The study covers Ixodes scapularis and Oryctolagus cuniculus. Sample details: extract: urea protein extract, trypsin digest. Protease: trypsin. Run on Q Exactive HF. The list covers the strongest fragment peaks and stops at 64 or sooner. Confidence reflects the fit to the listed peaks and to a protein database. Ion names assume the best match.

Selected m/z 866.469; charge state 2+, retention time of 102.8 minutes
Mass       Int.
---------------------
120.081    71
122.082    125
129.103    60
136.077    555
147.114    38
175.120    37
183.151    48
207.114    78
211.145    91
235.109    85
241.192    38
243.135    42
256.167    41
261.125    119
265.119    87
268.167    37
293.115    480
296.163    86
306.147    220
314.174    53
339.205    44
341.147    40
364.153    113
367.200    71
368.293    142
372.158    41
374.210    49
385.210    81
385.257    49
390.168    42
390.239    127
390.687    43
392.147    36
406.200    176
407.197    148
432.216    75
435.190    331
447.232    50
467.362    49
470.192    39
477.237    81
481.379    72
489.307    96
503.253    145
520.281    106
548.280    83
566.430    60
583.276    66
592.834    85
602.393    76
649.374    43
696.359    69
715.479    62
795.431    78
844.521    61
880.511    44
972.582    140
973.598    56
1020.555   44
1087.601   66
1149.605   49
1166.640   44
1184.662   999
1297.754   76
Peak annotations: y1 147.114, y4 390.239, y5 489.307, y6 602.393, y7 715.479, y8 844.521, y10 972.582, y11 1087.601, y12 1184.662, y12++ 592.834, y13 1297.754, y13++ 649.374, y15++ 795.431, b3 306.147, b4 435.190, b5 548.280, y1-H2O 129.103, y12-H2O 1166.640, a4 407.197, a5 520.281, internal-LP-CO 183.151, internal-AY-CO 207.114, internal-LP 211.145, internal-AY 235.109, internal-EL 243.135, internal-YE-CO 265.119, internal-YE 293.115, internal-AEL-H2O 296.163, internal-AEL 314.174, internal-PDGA 341.147, internal-AYE 364.153, internal-YEL 406.200, internal-PDGAE 470.192, internal-AYEL 477.237, internal-YELP 503.253, internal-PDGAEL 583.276, Y immonium 136.077
Proposed sequence: AAYELPDGAELLVGSVK, 0.99
Theoretical neutral mass: 1730.9091 Da
Share of listed intensity explained: 76%
Cleavages seen: 12 of 16
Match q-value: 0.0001
Neutral mass: 1730.923 Da